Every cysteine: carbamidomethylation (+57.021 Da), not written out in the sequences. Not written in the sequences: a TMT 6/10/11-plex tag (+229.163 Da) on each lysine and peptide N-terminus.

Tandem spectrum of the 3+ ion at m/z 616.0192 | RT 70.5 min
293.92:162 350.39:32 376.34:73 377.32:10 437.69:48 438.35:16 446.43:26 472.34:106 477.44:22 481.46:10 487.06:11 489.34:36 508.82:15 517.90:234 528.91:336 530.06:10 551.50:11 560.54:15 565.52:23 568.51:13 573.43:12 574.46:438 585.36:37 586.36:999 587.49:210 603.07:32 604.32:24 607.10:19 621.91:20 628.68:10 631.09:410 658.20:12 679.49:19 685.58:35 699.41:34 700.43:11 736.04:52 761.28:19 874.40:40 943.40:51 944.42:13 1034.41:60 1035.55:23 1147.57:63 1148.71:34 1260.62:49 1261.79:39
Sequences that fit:
1) DEETGLCLLPLK | 99%
Molecular formula: C76[13C]8H142N16[15N]2O25S
Monoisotopic mass: 1845.0323 Da
Protein match: Desmoplakin (DSP, P15924)
Taxon: Homo sapiens
Order taken from the database: D1-G5
Fragment annotation: [(293.92, "y(3)++"), (350.39, "y(4)++"), (376.34, "y(1)+"), (377.32, "y(1)+ iso1"), (437.69, "b(6)++"), (472.34, "y(2)-NH3+"), (489.34, "y(2)+"), (517.90, "b(7)++"), (574.46, "b(8)++"), (585.36, "b(3)-H2O+"), (586.36, "y(3)+"), (587.49, "y(3)+ iso1"), (621.91, "b(9)-H2O++"), (631.09, "b(9)++"), (699.41, "y(4)+"), (700.43, "y(4)+ iso1"), (736.04, "b(11)++"), (761.28, "b(5)+"), (874.40, "b(6)+"), (1034.41, "b(7)+"), (1035.55, "b(7)+ iso1"), (1147.57, "b(8)+"), (1148.71, "b(8)+ iso1"), (1260.62, "b(9)+"), (1261.79, "b(9)+ iso1")]

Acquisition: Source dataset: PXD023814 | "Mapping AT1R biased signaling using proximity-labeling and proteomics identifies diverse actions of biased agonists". Sample from Homo sapiens. Conditions of this sample: material: cells (streptavidin-enriched proximity-labeled proteins); genotype: doxycycline-inducible AT1R-APEX overexpression; extract: biotin-streptavidin enrichment; method: TMT multiplexed labeling, Orbitrap. Protease used: trypsin. Fragmentation type: CID. Expect fragment mass errors of up to 0.5 m/z.